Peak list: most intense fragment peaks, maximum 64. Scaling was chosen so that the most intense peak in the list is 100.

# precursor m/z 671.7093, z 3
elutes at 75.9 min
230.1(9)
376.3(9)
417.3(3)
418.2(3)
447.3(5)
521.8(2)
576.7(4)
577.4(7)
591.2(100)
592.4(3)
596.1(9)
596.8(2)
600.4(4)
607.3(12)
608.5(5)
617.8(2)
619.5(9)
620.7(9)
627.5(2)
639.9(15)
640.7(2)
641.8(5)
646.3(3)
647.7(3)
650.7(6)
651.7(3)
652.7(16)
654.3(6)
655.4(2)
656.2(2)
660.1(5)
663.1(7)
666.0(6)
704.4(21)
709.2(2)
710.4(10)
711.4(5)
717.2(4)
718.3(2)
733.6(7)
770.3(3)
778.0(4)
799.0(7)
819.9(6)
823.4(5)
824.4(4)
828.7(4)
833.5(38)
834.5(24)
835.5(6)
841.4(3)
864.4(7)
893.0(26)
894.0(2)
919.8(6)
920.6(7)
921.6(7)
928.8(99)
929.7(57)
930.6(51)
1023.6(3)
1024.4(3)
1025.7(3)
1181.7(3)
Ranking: {"(tmt)-GMYELK(tmt)PEC(cam)AK(tmt)": 0.99}
Elemental formula: C81[13C]12H152N17[15N]3O24S2
Calculated mass: 2012.1043 Da
Precursor mass error: +0.9 ppm
Matched intensity: 37%
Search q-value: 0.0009
Neutral mass: 2012.106 Da
Residues whose order the peaks leave open: G1-M2, Y3-E4, P7-E8
Fragment assignments:
230.1(9) ?
376.3(9) y1
417.3(3) y5 2+
418.2(3) b2
447.3(5) y2
521.8(2) ?
576.7(4) ?
577.4(7) ?
591.2(100) b6 2+
592.4(3) ?
596.1(9) y6 2+
596.8(2) ?
600.4(4) ?
607.3(12) y3
608.5(5) y3 isotope
617.8(2) ?
619.5(9) ?
620.7(9) ?
627.5(2) ?
639.9(15) ?
640.7(2) ?
641.8(5) ?
646.3(3) ?
647.7(3) ?
650.7(6) ?
651.7(3) ?
652.7(16) y7 2+
654.3(6) ?
655.4(2) ?
656.2(2) ?
660.1(5) ?
663.1(7) ?
666.0(6) ?
704.4(21) b8 2+
709.2(2) ?
710.4(10) b4
711.4(5) b4 isotope
717.2(4) ?
718.3(2) ?
733.6(7) ?
770.3(3) ?
778.0(4) ?
799.0(7) ?
819.9(6) ?
823.4(5) b5
824.4(4) ?
828.7(4) ?
833.5(38) y5
834.5(24) y5 isotope
835.5(6) ?
841.4(3) ?
864.4(7) ?
893.0(26) ?
894.0(2) ?
919.8(6) ?
920.6(7) ?
921.6(7) ?
928.8(99) ?
929.7(57) ?
930.6(51) ?
1023.6(3) ?
1024.4(3) ?
1025.7(3) ?
1181.7(3) ?

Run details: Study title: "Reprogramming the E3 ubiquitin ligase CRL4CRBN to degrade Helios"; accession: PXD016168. The sample is from Homo sapiens. Proteolysis: trypsin. These are CID spectra acquired on Orbitrap Fusion Lumos. Fragment m/z values are accurate only to about 0.5.